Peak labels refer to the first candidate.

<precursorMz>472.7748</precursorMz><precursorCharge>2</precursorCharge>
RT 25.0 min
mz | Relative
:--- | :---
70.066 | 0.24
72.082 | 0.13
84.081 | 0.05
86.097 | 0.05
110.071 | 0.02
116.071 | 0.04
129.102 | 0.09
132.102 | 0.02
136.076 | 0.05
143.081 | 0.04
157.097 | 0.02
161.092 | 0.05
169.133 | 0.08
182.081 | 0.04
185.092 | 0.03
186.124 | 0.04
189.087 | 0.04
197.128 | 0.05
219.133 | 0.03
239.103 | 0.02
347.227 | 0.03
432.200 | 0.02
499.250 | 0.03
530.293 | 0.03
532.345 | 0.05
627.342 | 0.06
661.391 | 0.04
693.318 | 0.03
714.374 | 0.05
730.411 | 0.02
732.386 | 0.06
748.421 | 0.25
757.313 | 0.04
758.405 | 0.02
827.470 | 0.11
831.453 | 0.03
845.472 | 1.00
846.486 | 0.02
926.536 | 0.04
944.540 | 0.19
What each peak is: 70.07: immonium P | 72.08: immonium V | 84.08: immonium K-NH3 | 86.10: immonium L/I | 132.10: y1 | 157.10: internal PS-CO | 169.13: a2 | 185.09: internal PS | 186.12: internal GK | 197.13: b2 | 219.13: y2 | 347.23: y3 | 499.25: internal PSEGK | 532.35: y5 | 627.34: internal PSEGKK | 661.39: y6 | 730.41: y7-H2O | 748.42: y7 | 845.47: y8 | 944.54: parent
Top hit: VPSEGKKSL
How sure: 0.99
Not ruled out: n/a
Mods: none | Chemical formula: C41H73N11O14 | Theoretical neutral mass: 943.5338 Da | Explained intensity: 74% | Bond coverage: 7 of 8 | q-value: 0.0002 | Stretches of unproven order: G5-K6

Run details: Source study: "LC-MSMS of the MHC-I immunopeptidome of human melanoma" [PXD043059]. The sample comes from Homo sapiens. Sample conditions: extract: MHC class I immunoprecipitated peptides. No protease digestion was performed before the peptides were measured. The measurements were made on orbitrap.